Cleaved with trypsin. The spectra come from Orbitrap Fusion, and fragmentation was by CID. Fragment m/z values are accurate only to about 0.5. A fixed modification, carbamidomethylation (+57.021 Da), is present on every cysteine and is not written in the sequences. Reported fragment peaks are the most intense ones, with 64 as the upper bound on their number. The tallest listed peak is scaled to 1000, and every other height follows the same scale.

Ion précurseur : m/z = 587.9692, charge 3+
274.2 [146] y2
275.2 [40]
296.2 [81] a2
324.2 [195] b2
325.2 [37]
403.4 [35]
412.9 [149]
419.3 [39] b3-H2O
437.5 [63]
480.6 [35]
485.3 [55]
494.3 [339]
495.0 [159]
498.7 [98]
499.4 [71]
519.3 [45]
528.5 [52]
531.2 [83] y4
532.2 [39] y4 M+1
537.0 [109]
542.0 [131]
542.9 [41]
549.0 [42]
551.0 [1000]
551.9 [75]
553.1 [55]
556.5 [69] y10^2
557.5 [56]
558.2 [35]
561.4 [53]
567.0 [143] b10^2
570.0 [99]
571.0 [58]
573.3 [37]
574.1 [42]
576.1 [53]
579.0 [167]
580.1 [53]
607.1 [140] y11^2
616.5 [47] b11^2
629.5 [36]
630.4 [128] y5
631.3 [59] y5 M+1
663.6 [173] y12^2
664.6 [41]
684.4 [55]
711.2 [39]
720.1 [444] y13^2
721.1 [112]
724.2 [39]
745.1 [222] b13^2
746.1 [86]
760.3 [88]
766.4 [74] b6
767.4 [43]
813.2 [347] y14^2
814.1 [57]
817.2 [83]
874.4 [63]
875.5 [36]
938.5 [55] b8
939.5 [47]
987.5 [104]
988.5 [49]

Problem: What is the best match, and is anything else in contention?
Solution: HWLITDGDGHVQEVR
Estimated confidence: 99%
Could also be: none close

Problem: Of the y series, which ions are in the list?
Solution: y2, y4, y5, y10, y11, y12, y13 and y14.